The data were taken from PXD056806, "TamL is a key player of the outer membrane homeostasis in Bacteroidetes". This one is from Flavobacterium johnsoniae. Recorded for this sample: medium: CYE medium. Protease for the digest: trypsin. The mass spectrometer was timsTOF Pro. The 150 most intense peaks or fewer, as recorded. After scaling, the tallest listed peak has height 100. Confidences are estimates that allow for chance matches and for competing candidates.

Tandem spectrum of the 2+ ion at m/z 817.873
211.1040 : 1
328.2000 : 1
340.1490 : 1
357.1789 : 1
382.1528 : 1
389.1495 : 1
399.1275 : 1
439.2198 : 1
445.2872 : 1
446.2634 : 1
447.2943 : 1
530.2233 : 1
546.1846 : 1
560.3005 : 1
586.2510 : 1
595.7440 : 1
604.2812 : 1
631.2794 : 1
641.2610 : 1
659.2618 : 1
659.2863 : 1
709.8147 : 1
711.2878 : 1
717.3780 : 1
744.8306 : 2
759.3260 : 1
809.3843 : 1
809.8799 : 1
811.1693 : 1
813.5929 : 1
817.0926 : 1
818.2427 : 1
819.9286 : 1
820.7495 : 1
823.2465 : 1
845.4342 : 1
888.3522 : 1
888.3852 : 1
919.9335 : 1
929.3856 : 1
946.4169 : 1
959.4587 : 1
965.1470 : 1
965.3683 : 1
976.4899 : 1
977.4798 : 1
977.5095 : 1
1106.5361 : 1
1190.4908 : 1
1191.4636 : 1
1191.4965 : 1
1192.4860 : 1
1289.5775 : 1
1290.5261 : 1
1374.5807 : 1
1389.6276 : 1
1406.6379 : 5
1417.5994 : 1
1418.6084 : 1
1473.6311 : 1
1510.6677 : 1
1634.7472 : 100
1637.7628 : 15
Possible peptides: {"IDDWEMREDVQAK": "90%"}
Modifications: none | Calculated monoisotopic mass: 1633.7406 Da | Bond coverage: 9 of 12 | Source protein: Enoyl-[acyl-carrier-protein] reductase [NADH] (fabV, A5FE91) | Taxon: Flavobacterium johnsoniae | Neutral mass: 1633.731 Da | Stretches of unproven order: I1-D2, D3-W4, V10-Q11
Marked peaks:
211.1040 → b2-H2O
328.2000 → y3-H2O
530.2233 → b4
560.3005 → y5
595.7440 → b9 2+
641.2610 → b5-H2O
659.2618 → b5
744.8306 → b12 2+
845.4342 → y7
929.3856 → b7-NH3
946.4169 → b7
959.4587 → y8-NH3
976.4899 → y8
1190.4908 → b9
1191.4965 → b9 M+1
1389.6276 → y11-NH3
1406.6379 → y11
1417.5994 → b11
1418.6084 → b11 M+1
1634.7472 → precursor